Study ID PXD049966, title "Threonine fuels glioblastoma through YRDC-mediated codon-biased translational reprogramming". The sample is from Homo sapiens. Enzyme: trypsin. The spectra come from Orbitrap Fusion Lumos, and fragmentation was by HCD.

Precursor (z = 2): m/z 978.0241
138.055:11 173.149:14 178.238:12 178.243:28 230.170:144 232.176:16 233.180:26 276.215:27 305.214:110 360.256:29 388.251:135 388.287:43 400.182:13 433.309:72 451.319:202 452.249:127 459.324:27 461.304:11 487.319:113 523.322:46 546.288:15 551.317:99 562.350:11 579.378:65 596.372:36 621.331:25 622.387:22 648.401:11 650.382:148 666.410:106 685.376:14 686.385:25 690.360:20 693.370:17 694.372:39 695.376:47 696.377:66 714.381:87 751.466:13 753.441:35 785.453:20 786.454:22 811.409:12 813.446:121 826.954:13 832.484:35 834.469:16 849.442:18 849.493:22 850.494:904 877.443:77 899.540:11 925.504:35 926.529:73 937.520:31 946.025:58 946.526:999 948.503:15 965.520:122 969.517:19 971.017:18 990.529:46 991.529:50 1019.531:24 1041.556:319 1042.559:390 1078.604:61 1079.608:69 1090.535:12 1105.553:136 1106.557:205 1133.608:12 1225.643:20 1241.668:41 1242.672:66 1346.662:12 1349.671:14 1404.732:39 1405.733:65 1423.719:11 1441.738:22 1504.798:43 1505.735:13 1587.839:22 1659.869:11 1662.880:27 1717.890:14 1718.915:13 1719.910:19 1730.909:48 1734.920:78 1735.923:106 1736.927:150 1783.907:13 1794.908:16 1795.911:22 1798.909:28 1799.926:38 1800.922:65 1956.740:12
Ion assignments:
* 305.214 = cleaved tag
* 400.182 = int(PSSQ)
* 433.309 = y1-H2O
* 451.319 = y1
* 452.249 = b1
* 487.319 = b2-CH4SO
* 523.322 = a2
* 551.317 = b2
* 562.350 = y2-NH3
* 579.378 = y2
* 621.331 = y8(2+)
* 648.401 = y3-H2O
* 650.382 = b3-CH4SO
* 666.410 = y3
* 686.385 = a3
* 696.377 = b3-H2O
* 714.381 = b3
* 753.441 = y4
* 813.446 = b4-CH4SO
* 832.484 = y5-H2O
* 850.494 = y5
* 877.443 = b4
* 926.529 = b5-CH4SO
* 946.025 = p-CH4SO(2+)
* 948.503 = y6-NH3
* 965.520 = y6
* 969.517 = p-NH3(2+)
* 990.529 = b5
* 991.529 = b5+i
* 1041.556 = b6-CH4SO
* 1042.559 = b6-CH4SO+i
* 1078.604 = y7
* 1079.608 = y7+i
* 1105.553 = b6
* 1225.643 = b8-CH4SO
* 1241.668 = y8
* 1404.732 = y9
* 1405.733 = y9+i
Best hit: (+304.21)-M(+15.99)VYYLDPSSQK(+304.21) - 99%
PTMs: a TMTpro tag on the N-terminus, oxidation on M1 and a TMTpro tag on K11
Formula: C76[13C]14H141N15[15N]4O26S
Precursor error: -1.6 ppm
Explained intensity: 57%
Backbone bonds with an ion: 10 of 10
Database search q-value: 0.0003
Neutral mass: 1954.034 Da
Order not fixed by the main ion series: none